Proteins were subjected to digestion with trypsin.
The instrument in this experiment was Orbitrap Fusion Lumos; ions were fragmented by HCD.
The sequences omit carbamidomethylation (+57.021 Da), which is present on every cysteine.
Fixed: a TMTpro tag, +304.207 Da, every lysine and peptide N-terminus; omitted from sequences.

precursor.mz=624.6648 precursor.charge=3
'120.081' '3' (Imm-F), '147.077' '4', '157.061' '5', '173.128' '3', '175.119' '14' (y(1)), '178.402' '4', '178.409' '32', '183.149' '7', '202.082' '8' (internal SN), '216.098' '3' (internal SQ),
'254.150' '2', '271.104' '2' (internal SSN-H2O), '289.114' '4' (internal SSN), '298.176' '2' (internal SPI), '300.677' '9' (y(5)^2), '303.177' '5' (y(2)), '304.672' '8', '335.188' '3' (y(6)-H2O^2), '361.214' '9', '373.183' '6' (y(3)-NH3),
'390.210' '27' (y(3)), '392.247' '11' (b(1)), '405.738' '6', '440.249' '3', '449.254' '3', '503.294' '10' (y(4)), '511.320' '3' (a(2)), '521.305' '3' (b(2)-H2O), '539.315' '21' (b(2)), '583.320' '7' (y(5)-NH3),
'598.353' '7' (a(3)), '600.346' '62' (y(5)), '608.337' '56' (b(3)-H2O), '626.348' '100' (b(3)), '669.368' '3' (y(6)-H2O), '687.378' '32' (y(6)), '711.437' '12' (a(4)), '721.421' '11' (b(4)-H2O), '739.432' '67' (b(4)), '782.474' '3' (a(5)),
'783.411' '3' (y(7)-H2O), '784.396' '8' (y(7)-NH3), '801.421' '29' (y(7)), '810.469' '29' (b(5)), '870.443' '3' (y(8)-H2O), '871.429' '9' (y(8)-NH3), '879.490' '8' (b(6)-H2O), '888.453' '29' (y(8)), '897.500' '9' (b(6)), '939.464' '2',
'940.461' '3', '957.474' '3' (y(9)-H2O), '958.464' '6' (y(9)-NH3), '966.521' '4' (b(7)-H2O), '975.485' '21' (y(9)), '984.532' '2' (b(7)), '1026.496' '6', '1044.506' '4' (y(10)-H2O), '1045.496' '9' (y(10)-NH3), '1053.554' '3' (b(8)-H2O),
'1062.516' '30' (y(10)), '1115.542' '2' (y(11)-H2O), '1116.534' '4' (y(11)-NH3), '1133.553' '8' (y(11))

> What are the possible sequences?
{"SFSLASSSNSPISQR": 0.99}